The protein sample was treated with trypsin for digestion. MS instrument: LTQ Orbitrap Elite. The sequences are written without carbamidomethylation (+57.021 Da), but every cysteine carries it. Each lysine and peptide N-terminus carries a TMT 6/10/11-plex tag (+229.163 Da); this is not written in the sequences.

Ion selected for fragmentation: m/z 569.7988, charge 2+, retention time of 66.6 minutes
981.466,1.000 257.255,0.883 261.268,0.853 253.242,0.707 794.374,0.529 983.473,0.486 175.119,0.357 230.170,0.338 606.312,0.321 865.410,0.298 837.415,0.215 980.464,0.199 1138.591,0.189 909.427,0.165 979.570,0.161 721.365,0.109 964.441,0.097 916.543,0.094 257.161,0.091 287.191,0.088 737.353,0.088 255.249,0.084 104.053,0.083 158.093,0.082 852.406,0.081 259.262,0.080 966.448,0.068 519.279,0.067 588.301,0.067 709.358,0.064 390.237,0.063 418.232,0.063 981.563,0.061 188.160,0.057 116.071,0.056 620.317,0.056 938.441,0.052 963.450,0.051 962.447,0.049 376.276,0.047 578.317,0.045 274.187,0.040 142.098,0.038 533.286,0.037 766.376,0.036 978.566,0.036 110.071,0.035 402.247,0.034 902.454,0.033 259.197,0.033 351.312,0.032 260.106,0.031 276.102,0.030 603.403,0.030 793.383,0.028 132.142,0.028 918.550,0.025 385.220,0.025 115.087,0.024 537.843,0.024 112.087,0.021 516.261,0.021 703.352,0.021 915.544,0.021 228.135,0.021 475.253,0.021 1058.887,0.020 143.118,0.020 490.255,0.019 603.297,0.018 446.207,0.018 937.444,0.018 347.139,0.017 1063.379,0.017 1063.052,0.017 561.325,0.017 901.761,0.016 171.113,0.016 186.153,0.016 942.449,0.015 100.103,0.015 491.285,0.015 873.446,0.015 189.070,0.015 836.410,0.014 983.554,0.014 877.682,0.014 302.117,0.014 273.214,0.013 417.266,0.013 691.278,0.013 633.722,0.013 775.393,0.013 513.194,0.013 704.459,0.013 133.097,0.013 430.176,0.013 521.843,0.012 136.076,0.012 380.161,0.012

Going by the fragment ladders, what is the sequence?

Precursor record: m/z 569.7988 | charge 2+ | neutral mass 1137.583 Da.

Take water plus a proton (19.018) as the start and read the y series from the C-terminus:
y1 175.119: +156.101 = R
y2 274.187: +99.068 = V
y 402.247: +128.060 = a gap that could be Q, or A + G
y 533.286: +131.039 = M
y 620.317: +87.031 = S
y 721.365: +101.048 = T
y 852.406: +131.041 = M
Step from the last y ion to MH+: 286.18 = G with the terminal +229.16

In the b series, reading runs from the N-terminus and begins at a proton (1.007):
b1 287.191: +286.184 = G with the terminal +229.16
b2 418.232: +131.041 = M
b3 519.279: +101.047 = T
b4 606.312: +87.033 = S
b5 737.353: +131.041 = M
b6 794.374: +57.021 = G
b7 865.410: +71.036 = A
From the last b ion to the whole peptide (MH+ - H2O): 255.17 = a gap that could be R + V

Sequence matched: GMTSMGAVR (theoretical mass 1137.584 Da).

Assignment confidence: very strong, 99%
Interpreted peaks:
- 104.05: immonium M
- 112.09: immonium R-NH3
- 158.09: y1-NH3
- 175.12: y1
- 228.14: int GAV
- 230.17: cleaved tag
- 257.16: y2-NH3
- 259.20: a1
- 260.11: int MGA
- 274.19: y2
- 276.10: int SMG
- 287.19: b1
- 347.14: int SMGA
- 385.22: y4-NH3
- 390.24: a2
- 402.25: y4
- 418.23: b2
- 491.29: a3
- 516.26: y5-NH3
- 519.28: b3
- 533.29: y5
- 578.32: a4
- 588.30: b4-H2O
- 603.30: y6-NH3
- 606.31: b4
- 620.32: y6
- 703.35: y7-H2O
- 709.36: a5
- 721.37: y7
- 737.35: b5
- 766.38: a6
- 794.37: b6
- 837.42: a7
- 852.41: y8
- 865.41: b7
- 1138.59: parent